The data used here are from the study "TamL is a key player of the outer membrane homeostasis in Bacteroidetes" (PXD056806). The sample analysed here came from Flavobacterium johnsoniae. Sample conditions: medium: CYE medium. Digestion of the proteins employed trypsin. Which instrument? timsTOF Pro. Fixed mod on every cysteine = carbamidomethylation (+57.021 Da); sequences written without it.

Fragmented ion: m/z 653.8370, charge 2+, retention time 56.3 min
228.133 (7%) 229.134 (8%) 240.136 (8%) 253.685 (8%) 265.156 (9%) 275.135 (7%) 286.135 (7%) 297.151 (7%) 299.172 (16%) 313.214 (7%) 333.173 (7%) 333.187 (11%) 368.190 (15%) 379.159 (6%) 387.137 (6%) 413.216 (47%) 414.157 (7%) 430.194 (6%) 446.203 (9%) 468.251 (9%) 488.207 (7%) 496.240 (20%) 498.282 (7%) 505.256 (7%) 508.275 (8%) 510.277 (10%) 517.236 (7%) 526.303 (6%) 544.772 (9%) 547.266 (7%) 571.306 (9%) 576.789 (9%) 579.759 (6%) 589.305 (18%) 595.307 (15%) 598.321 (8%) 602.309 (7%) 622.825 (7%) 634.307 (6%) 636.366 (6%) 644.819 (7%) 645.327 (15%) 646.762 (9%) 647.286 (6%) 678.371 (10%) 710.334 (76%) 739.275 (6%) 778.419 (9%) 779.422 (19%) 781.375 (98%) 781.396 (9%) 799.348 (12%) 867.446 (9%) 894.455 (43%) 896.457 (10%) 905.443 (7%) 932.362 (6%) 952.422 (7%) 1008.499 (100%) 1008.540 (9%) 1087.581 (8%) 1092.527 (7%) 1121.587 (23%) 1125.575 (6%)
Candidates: {"NALNIADVYGEK": "99%"}
Precursor error: +2.3 ppm | Backbone bonds with an ion: 8 of 11 | Neutral mass: 1305.659 Da | Order taken from the database: N1-A2, G10-K12
What each peak is:
228.133 (7%)[int LN] 229.134 (8%)[?] 240.136 (8%)[?] 253.685 (8%)[?] 265.156 (9%)[?] 275.135 (7%)[?] 286.135 (7%)[?] 297.151 (7%)[?] 299.172 (16%)[b3] 313.214 (7%)[?] 333.173 (7%)[y3] 333.187 (11%)[?] 368.190 (15%)[?] 379.159 (6%)[?] 387.137 (6%)[?] 413.216 (47%)[b4] 414.157 (7%)[?] 430.194 (6%)[?] 446.203 (9%)[?] 468.251 (9%)[?] 488.207 (7%)[?] 496.240 (20%)[y4] 498.282 (7%)[?] 505.256 (7%)[?] 508.275 (8%)[?] 510.277 (10%)[?] 517.236 (7%)[?] 526.303 (6%)[b5] 544.772 (9%)[?] 547.266 (7%)[?] 571.306 (9%)[?] 576.789 (9%)[?] 579.759 (6%)[?] 589.305 (18%)[?] 595.307 (15%)[y5] 598.321 (8%)[?] 602.309 (7%)[?] 622.825 (7%)[?] 634.307 (6%)[?] 636.366 (6%)[?] 644.819 (7%)[precursor-H2O++] 645.327 (15%)[precursor-NH3++] 646.762 (9%)[?] 647.286 (6%)[?] 678.371 (10%)[?] 710.334 (76%)[y6] 739.275 (6%)[?] 778.419 (9%)[?] 779.422 (19%)[?] 781.375 (98%)[y7] 781.396 (9%)[?] 799.348 (12%)[?] 867.446 (9%)[?] 894.455 (43%)[y8] 896.457 (10%)[?] 905.443 (7%)[?] 932.362 (6%)[?] 952.422 (7%)[?] 1008.499 (100%)[y9] 1008.540 (9%)[?] 1087.581 (8%)[?] 1092.527 (7%)[?] 1121.587 (23%)[y10] 1125.575 (6%)[?]